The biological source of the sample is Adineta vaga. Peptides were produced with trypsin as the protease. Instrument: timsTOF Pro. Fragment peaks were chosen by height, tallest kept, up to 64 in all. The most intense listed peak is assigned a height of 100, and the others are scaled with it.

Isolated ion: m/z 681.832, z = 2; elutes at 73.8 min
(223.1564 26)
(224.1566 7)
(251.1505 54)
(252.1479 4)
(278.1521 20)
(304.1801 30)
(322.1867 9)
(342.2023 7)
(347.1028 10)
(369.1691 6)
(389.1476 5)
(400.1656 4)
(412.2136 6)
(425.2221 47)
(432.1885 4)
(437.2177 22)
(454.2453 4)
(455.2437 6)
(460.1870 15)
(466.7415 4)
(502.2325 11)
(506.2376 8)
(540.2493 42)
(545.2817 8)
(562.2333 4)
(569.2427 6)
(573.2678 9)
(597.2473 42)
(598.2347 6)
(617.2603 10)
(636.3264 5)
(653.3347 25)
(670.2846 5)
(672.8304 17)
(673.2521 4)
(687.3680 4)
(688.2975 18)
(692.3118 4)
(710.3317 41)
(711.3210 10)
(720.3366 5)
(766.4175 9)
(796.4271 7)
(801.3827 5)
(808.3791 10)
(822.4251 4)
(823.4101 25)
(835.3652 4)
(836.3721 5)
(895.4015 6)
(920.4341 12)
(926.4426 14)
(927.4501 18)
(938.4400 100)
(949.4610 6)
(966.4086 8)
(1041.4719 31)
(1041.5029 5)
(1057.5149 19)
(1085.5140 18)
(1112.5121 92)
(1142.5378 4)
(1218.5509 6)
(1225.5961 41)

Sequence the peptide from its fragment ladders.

Taking the precursor at m/z 681.832 with its charge of 2+, we get a neutral mass of 1361.649 Da.

y ladder from the C-terminus, baseline water + proton = 19.018:
y2 278.1521: +259.1343 = tentatively K + M, order unknown
y3 425.2221: +147.0700 = F
y4 540.2493: +115.0272 = D
y5 653.3347: +113.0854 = L/I
y6 766.4175: +113.0828 = L/I
y7 926.4426: +160.0251 = C(+57.02)
y8 1041.4719: +115.0293 = D
y9 1112.5121: +71.0402 = A
y10 1225.5961: +113.0840 = L/I
Intact peptide (MH+) less the final y ion: 137.06 = H

b series, reading in from the N-terminus, initial value a proton (1.007):
b2 251.1505: +250.1432 = tentatively H + L/I, order unknown
b3 322.1867: +71.0362 = A
b4 437.2177: +115.0310 = D
b5 597.2473: +160.0296 = C(+57.02)
b6 710.3317: +113.0844 = L/I
b7 823.4101: +113.0784 = L/I
b8 938.4400: +115.0299 = D
b9 1085.5140: +147.0740 = F
The whole peptide (MH+ - H2O) lies 259.13 above the last b ion, matching tentatively K + M, order unknown

These singly charged ions give only part of the sequence: HLADC(+57.02)LLDF<259.1343>. L is written for L/I.

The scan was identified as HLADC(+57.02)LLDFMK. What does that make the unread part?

- MK: calculated 259.135, observed 259.1343
Whole peptide: calculated 1361.647 Da, measured 1361.649.

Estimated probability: 99%
Ion assignments:
mz,ion
938.44,b8
1112.51,y9
251.15,b2
425.22,y3
540.25,y4
597.25,b5
1225.60,y10
710.33,b6
1041.47,y8
304.18,b3-H2O
223.16,a2
823.41,b7
653.33,y5
437.22,b4
278.15,y2
1057.51,a9
1085.51,b9
672.83,precursor-H2O 2+
460.19,int LADC(+57.02)
926.44,y7
920.43,b8-H2O
502.23,int DC(+57.02)LL
347.10,int ADC(+57.02)
766.42,y6
322.19,b3
342.20,int LLD
412.21,b7 2+
389.15,int DC(+57.02)L
692.31,b6-H2O